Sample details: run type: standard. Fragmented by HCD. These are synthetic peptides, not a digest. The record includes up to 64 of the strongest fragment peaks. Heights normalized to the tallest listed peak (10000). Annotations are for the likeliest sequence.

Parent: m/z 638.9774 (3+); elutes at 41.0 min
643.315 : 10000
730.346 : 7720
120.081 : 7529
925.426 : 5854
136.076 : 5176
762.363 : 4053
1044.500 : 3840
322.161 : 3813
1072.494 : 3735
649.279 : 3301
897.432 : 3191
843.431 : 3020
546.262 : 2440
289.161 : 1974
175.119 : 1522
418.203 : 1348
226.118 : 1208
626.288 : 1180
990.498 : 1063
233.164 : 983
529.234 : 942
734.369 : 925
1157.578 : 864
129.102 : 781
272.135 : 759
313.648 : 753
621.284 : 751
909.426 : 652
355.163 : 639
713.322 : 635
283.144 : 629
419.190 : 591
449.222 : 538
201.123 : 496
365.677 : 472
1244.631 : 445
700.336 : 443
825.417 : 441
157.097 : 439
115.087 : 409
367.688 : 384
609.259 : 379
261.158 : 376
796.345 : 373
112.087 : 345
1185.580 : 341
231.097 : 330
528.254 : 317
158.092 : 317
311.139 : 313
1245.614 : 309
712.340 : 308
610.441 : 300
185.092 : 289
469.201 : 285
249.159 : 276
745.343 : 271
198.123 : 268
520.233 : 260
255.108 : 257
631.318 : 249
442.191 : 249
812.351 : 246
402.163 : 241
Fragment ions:
y1 +R: 175.119
y2 +N: 289.161
y3 +E: 418.203
y4 +Q: 546.262
y5 +P: 643.315
y5++: 322.161
y6 +S: 730.346
y6++: 365.677
y7 +L: 843.431
y8 +F: 990.498
b3 +MMR: 419.190
b4 +T: 520.233
b5 +E: 649.279
b6 +L: 762.363
b7 +Y: 925.426
b8 +F: 1072.494
b9 +L: 1185.580
y1-NH3: 158.092
y2-NH3: 272.135
y4-H2O: 528.254
y4-NH3: 529.234
y5-NH3: 626.288
y5-NH3++: 313.648
y6-H2O: 712.340
y6-NH3: 713.322
y7-H2O: 825.417
b3-NH3: 402.163
b6-NH3: 745.343
a5: 621.284
a6: 734.369
a7: 897.432
a8: 1044.500
a9: 1157.578
internal-SP-CO: 157.097
internal-SP: 185.092
internal-PQ-CO: 198.123
internal-LS: 201.123
internal-PQ: 226.118
internal-TE: 231.097
internal-FL-CO: 233.164
internal-FL: 261.158
internal-YF-CO: 283.144
internal-YF: 311.139
internal-PQE: 355.163
internal-SPQE: 442.191
internal-PQEN: 469.201
imm R-NH3: 112.087
imm F: 120.081
imm Y: 136.076
Candidate peptides:
1) MMRTELYFLSPQENR (firm)
Modified residues: none | Calculated monoisotopic mass: 1913.9128 Da | Mass error: -1.3 ppm | Matched intensity: 93% | Bonds covered: 12 of 14